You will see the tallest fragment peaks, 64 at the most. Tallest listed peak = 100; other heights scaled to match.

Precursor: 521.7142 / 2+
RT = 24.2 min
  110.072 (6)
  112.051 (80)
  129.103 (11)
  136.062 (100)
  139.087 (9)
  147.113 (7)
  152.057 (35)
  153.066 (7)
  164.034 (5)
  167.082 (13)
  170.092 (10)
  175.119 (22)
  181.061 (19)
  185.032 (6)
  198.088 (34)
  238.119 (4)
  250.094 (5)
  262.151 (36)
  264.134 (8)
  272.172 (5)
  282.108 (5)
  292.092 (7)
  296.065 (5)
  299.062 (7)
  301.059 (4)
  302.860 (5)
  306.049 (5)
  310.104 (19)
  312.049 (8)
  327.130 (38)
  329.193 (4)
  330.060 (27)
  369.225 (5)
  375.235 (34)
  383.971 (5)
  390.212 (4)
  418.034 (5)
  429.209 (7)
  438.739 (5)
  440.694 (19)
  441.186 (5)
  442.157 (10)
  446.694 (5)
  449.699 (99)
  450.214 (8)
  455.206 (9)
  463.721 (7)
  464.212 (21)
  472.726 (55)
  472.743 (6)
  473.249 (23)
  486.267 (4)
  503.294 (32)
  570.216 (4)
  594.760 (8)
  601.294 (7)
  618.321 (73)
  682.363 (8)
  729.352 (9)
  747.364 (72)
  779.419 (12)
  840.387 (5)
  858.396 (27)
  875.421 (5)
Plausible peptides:
1) S[Phospho]QEDQLSR: almost certain
PTMs: phosphorylation on S1 | Calculated mass: 1041.4128 Da | Mass error: +1.0 ppm | Backbone bonds with an ion: 7 of 7 | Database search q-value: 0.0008 | Organism: Homo sapiens
Interpreted peaks: 175.12 [y1], 198.09 [b2-H3PO4], 262.15 [y2], 296.07 [b2], 327.13 [b3-H3PO4], 375.24 [y3], 429.21 [y7-H2O++], 442.16 [b4-H3PO4], 472.73 [precursor-H3PO4++], 486.27 [y4-NH3], 503.29 [y4], 570.22 [b5-H3PO4], 601.29 [y5-NH3], 618.32 [y5], 729.35 [y6-H2O], 747.36 [y6], 858.40 [y7-NH3], 875.42 [y7]

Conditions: The biological material was derived from Homo sapiens. Sample conditions: material: brain tissue, entorhinal cortex; clinical group: Alzheimer's disease (Braak stage III-IV); extract: Fe(III)-IMAC phosphopeptide enrichment. Digestion of the proteins employed trypsin. Instrument and fragmentation method: Q Exactive HF, HCD.